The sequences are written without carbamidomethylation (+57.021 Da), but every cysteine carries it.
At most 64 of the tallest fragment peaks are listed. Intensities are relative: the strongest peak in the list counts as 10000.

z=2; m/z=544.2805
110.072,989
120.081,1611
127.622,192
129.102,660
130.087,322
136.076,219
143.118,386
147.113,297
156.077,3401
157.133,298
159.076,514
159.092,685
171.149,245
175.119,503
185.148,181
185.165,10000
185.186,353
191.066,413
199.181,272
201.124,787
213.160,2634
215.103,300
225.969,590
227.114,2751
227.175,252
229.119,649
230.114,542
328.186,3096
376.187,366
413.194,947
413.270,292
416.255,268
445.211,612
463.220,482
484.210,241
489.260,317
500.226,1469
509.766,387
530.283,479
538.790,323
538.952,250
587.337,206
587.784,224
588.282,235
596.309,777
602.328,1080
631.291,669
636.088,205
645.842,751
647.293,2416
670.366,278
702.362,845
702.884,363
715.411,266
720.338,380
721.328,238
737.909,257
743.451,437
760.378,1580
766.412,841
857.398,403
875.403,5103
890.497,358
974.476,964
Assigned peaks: 156.077: y1, 227.114: y2, 413.194: y3, 500.226: y4, 647.293: y5, 760.378: y6, 875.403: y7, 974.476: y8, 213.160: b2, 328.186: b3, 857.398: y7-18, 185.165: a2, 201.124: int. DL-28, 215.103: int. VD, 229.119: int. DL, 376.187: int. DLF, 463.220: int. DLFS, 110.072: imm H, 120.081: imm F, 159.092: imm W
Top hit: LVDLFSWAH
Confidence in the match: confident, 99%
Modified residues: none; Theoretical neutral mass: 1086.5498 Da; Share of listed intensity explained: 70%; Cleavages seen: 8 of 8; Order taken from the database: none

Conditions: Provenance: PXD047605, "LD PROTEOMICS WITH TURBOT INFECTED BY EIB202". The sample is from Scophthalmus maximus. Experimental condition: material: liver lipid droplets; time: 48 hours post-injection; treatment: PBS injection (control). The digest was prepared with trypsin. Acquisition details: instrument Q Exactive HF, fragmentation HCD.